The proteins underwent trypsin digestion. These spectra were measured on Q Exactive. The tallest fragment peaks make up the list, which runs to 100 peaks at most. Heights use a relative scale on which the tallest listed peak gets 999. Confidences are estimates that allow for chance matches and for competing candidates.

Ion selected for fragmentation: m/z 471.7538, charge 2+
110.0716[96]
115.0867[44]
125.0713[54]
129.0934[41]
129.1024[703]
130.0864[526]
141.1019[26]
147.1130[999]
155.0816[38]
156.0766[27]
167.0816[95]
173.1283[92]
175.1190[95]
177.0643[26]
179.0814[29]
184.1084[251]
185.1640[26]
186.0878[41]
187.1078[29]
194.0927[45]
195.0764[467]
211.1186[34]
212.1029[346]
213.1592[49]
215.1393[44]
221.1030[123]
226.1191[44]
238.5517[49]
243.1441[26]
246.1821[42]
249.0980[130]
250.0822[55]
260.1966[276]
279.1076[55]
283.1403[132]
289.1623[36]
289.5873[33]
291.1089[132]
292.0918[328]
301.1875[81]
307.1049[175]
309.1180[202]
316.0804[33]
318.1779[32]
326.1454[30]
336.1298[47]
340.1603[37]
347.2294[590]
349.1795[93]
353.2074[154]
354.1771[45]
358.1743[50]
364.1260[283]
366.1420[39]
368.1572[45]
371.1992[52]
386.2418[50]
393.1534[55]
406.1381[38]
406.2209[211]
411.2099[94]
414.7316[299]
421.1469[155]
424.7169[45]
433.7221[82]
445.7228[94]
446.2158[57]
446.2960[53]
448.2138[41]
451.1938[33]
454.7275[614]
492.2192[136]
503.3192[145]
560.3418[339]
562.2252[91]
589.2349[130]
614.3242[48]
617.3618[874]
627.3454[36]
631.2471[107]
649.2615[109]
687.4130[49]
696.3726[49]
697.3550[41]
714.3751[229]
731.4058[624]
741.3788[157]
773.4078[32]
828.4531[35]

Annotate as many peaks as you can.
129.1024: y1-H2O | 130.0864: y1-NH3 | 147.1130: y1 | 184.1084: a2 | 187.1078: int VS | 194.0927: b2-H2O | 195.0764: b2-NH3 | 212.1029: b2 | 260.1966: y2 | 309.1180: b3-NH3 | 326.1454: b3 | 347.2294: y3 | 366.1420: b4-NH3 | 406.2209: y9-NH3++ | 414.7316: y9++ | 446.2960: y4 | 503.3192: y5 | 560.3418: y6 | 617.3618: y7 | 714.3751: y8-NH3 | 731.4058: y8 | 828.4531: y9

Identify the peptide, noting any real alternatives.
1. NPNGGGVSIK - 99%

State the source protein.
Antigenic thaumatin domain protein, putative (AFUA_8G01710, Q4WBB5, Aspergillus fumigatus), residues 69 to 78.

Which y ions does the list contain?
y1, y2, y3, y4, y5, y6, y7, y8 and y9.